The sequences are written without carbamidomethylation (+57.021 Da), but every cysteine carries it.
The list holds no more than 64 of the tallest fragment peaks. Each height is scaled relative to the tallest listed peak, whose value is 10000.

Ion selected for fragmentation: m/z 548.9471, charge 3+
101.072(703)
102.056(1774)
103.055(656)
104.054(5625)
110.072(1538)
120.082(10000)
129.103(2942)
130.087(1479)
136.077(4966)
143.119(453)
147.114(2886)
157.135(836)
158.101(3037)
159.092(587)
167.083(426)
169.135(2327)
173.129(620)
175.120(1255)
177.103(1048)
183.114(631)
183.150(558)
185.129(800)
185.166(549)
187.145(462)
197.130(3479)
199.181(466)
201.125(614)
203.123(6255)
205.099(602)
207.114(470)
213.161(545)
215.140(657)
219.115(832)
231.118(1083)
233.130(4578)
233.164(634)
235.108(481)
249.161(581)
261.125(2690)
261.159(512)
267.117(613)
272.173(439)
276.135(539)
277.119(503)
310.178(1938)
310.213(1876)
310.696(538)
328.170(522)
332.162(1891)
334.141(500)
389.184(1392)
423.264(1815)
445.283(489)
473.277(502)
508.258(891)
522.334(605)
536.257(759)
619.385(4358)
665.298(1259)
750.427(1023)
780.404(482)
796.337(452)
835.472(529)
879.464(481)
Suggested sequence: MVPYAGFEMPVLYK (prob. 99%)
Modified residues: none; Chemical formula: C79H117N15O19S2; Precursor error: +6.3 ppm; Share of listed intensity explained: 78%; Bond coverage: 9 of 13; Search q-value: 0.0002; Protein's organism: Candida albicans; Precursor neutral mass: 1643.819 Da; Order not shown by the fragments: M1-V2, Y4-F7
Fragment ions:
101.072(703) (?)
102.056(1774) (Imm-E)
103.055(656) (?)
104.054(5625) (Imm-M)
110.072(1538) (?)
120.082(10000) (Imm-F)
129.103(2942) (y1-H2O)
130.087(1479) (y1-NH3)
136.077(4966) (Imm-Y)
143.119(453) (?)
147.114(2886) (y1)
157.135(836) (?)
158.101(3037) (?)
159.092(587) (?)
167.083(426) (?)
169.135(2327) (int VP-CO)
173.129(620) (?)
175.120(1255) (?)
177.103(1048) (int GF-CO)
183.114(631) (?)
183.150(558) (?)
185.129(800) (?)
185.166(549) (int VL-CO)
187.145(462) (?)
197.130(3479) (int VP)
199.181(466) (?)
201.125(614) (?)
203.123(6255) (a2)
205.099(602) (int GF)
207.114(470) (int YA-CO)
213.161(545) (int VL)
215.140(657) (?)
219.115(832) (?)
231.118(1083) (b2)
233.130(4578) (int PY-CO)
233.164(634) (?)
235.108(481) (int YA)
249.161(581) (?)
261.125(2690) (int PY)
261.159(512) (?)
267.117(613) (?)
272.173(439) (?)
276.135(539) (int AGF)
277.119(503) (int FE)
310.178(1938) (y2)
310.213(1876) (int PVL)
310.696(538) (?)
328.170(522) (b3)
332.162(1891) (int PYA)
334.141(500) (int GFE)
389.184(1392) (int PYAG)
423.264(1815) (y3)
445.283(489) (?)
473.277(502) (int PVLY)
508.258(891) (?)
522.334(605) (y4)
536.257(759) (int PYAGF)
619.385(4358) (y5)
665.298(1259) (int PYAGFE)
750.427(1023) (y6)
780.404(482) (?)
796.337(452) (?)
835.472(529) (?)
879.464(481) (y7)

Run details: Species of origin: Candida albicans. Experimental condition: material: isolated mitochondria; extract: FASP trypsin digest. The proteins were cleaved with trypsin. Instrument: LTQ Orbitrap Elite; fragmentation: HCD.